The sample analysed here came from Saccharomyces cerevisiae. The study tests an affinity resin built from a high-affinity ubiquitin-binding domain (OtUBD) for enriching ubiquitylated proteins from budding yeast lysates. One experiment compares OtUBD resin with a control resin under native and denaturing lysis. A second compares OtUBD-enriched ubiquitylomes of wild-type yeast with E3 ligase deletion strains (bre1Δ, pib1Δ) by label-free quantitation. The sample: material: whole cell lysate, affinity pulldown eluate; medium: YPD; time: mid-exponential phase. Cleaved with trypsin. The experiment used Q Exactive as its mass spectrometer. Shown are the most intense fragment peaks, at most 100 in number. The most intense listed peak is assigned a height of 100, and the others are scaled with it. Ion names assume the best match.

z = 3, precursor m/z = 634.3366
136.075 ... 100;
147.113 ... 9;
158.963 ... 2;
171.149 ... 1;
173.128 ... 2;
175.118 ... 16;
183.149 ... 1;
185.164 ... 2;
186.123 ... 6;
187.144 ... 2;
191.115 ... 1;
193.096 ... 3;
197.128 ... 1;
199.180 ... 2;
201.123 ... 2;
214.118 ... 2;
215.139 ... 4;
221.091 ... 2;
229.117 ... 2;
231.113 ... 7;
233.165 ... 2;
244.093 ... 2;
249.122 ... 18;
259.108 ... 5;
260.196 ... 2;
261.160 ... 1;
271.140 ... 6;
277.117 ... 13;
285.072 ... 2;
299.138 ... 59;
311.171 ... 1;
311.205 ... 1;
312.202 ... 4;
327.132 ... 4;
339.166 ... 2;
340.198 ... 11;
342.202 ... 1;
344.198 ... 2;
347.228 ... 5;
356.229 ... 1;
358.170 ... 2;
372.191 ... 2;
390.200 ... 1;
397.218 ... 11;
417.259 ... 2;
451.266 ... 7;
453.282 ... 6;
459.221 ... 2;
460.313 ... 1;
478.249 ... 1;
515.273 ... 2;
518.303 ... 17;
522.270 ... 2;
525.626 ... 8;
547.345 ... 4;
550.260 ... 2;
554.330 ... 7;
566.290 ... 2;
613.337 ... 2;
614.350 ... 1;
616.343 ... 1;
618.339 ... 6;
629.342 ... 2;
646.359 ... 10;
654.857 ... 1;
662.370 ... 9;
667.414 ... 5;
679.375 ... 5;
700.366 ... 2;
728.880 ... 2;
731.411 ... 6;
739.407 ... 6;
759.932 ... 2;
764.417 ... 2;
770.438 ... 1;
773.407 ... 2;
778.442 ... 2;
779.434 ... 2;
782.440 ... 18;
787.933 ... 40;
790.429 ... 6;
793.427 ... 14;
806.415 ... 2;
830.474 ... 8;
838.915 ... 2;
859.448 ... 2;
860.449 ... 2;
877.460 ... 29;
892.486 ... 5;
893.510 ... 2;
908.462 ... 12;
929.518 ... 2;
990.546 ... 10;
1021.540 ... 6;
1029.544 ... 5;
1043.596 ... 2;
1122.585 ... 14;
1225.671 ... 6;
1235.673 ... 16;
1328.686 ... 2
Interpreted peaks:
- 175.118: y(1) +R
- 417.259: y(3) +NK
- 518.303: y(4) +T
- 646.359: y(5) +Q
- 793.427: y(6) +F
- 397.218: y(6) 2+
- 908.462: y(7) +D
- 1021.540: y(8) +L
- 1122.585: y(9) +T
- 1235.673: y(10) +L
- 618.339: y(10) 2+
- 739.407: y(11) 2+ +K[+114.0429]
- 787.933: y(12) 2+ +P
- 525.626: y(12) 3+
- 327.132: b(2) +YY
- 299.138: a(2)
- 187.144: internal-LT-CO
- 197.128: internal-LT-H2O
- 201.123: internal-LD-CO
- 215.139: internal-LT
- 229.117: internal-LD
- 312.202: internal-PK[+114.0429]-CO
- 340.198: internal-PK[+114.0429]
- 356.229: internal-K[+114.0429]L
- 453.282: internal-PK[+114.0429]L
- 554.330: internal-PK[+114.0429]LT
- 616.343: internal-YPK[+114.0429]L
- 667.414: internal-PK[+114.0429]LTL
- 782.440: internal-PK[+114.0429]LTLD
- 136.075: imm. Y
Peptide: YYPK[+114.0429]LTLDFQTNKR 0.90
Modified residues: a diglycine remnant of ubiquitin on K4
Monoisotopic mass: 1899.9843 Da
Mass error: +1.9 ppm
Matched intensity: 61%
Bond coverage: 11 of 13
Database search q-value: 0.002
Residues the ladder does not order: N12-K13